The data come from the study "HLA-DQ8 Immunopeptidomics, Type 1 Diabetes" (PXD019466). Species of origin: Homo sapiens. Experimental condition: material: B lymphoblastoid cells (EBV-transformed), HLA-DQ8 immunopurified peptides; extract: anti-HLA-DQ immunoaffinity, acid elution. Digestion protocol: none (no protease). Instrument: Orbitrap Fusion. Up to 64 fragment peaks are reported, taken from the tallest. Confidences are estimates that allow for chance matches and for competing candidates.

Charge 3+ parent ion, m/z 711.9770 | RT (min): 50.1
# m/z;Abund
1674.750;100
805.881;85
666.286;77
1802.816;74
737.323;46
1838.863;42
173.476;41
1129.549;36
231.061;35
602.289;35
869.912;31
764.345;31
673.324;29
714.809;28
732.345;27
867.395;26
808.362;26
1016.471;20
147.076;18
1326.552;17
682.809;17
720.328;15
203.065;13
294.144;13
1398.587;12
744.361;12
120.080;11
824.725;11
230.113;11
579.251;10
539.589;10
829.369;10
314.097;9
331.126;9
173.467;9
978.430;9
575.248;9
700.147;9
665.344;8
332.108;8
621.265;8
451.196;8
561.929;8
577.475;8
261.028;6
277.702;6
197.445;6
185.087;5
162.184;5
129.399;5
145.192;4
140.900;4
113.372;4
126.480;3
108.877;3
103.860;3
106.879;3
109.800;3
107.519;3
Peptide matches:
#1 DDTQFVRFDSDAASQRM(ox)E, secure, 99%
Modified residues: oxidation on M17
Backbone bonds with an ion: 10 of 17
Protein: HLA class I histocompatibility antigen, A alpha chain (HLA-A, P04439)
Residues: 53-70
Observed mass: 2132.909 Da
Peak assignments:
y14: 1674.75
y5: 666.29
y15: 1802.82
y6: 737.32
b2: 231.06
y5-CH4SO: 602.29
y13++: 764.35
y6-CH4SO: 673.32
y12++: 714.81
y13-CH4SO++: 732.35
y7: 808.36
b11: 1326.55
y12-CH4SO++: 682.81
a2: 203.07
y7-CH4SO: 744.36
F immonium: 120.08
int(TQ): 230.11
y4: 579.25
y14-NH3++: 829.37
b3-H2O: 314.10
b3: 332.11
y3: 451.20